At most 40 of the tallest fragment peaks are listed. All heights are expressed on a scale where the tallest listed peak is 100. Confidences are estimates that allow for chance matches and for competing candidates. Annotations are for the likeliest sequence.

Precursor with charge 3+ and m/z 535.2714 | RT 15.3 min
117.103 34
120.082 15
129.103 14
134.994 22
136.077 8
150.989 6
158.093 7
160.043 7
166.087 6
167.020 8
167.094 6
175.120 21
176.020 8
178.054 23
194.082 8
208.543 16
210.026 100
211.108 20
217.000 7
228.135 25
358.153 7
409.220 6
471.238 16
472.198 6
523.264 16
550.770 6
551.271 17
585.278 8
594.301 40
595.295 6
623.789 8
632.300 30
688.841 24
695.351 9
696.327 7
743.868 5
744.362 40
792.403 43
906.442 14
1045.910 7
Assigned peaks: 120.082 = imm(F), 136.077 = imm(Y), 158.093 = y1-NH3, 175.120 = y1, 211.108 = b2-NH3, 228.135 = b2, 358.153 = YH[+57.0215] internal, 409.220 = y3, 471.238 = IYH[+57.0215] internal, 472.198 = YH[+57.0215]N internal, 523.264 = y4, 550.770 = y9++, 585.278 = IYH[+57.0215]N internal, 594.301 = y5, 623.789 = y10-NH3++, 632.300 = y10++, 688.841 = y11++, 695.351 = y6, 743.868 = y12-H2O++, 744.362 = y12-NH3++, 792.403 = y7, 906.442 = y8
Rank 1: VQIYH[+57.0215]NPTANSFR
Chance of being right: 90%
Monoisotopic mass: 1602.7903 Da; Intensity explained: 56%; Bonds covered: 10 of 12; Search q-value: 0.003; From protein: Vasodilator-stimulated phosphoprotein (VASP, P50552); Organism: Homo sapiens; Measured neutral mass: 1602.792 Da; Stretches of unproven order: V1-Q2, S11-F12

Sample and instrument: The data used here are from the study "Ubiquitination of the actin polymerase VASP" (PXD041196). The sample was taken from Homo sapiens. Cleavage enzyme: trypsin. Instrument: Q Exactive HF, HCD.